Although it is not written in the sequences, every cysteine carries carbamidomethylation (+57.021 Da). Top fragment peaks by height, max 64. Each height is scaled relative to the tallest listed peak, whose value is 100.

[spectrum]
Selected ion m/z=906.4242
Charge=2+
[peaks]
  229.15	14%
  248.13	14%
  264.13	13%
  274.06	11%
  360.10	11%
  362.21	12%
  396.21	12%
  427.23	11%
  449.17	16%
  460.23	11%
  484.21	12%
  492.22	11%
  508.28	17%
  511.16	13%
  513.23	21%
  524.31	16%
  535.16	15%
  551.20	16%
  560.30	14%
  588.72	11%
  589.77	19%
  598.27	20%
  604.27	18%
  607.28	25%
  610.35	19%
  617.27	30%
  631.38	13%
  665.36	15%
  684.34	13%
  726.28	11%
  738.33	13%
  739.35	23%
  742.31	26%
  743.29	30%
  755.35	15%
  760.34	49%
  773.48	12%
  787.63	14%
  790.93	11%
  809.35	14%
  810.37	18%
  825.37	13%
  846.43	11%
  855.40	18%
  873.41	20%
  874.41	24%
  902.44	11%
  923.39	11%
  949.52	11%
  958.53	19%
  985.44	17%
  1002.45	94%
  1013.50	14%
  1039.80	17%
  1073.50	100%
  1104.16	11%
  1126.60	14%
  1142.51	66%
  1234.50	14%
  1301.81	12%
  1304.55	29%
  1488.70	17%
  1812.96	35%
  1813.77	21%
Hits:
1) QCSSSPLLEACAFLTQ (prob. 0.90)
Mods: only the fixed ones
Molecular formula: C76H122N20O27S2
Calculated mass: 1810.8230 Da
Precursor error: +6.0 ppm
Share of listed intensity explained: 35%
Bond coverage: 6 of 15
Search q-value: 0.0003
Organism: Mus musculus
Precursor neutral mass: 1810.834 Da
Stretches of unproven order: Q1-L7, C11-A12, F13-L14, T15-Q16
Marked peaks: b10 at 1073.50; b9 at 1002.45; b7 at 760.34; b12 at 1304.55; b7-18 at 742.31; y6 at 739.35; b8 at 873.41; y7 at 810.37; b8-18 at 855.40; y4 at 508.28; b9-17 at 985.44; int. PLLEA at 524.31; y2 at 248.13; int. PLLEAC at 684.34

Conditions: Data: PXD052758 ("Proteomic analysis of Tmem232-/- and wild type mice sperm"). The analysed material came from Mus musculus. Protease: trypsin. Data acquired on timsTOF Pro. Where isotope peaks gave a fragment's charge, it was converted to its singly charged m/z.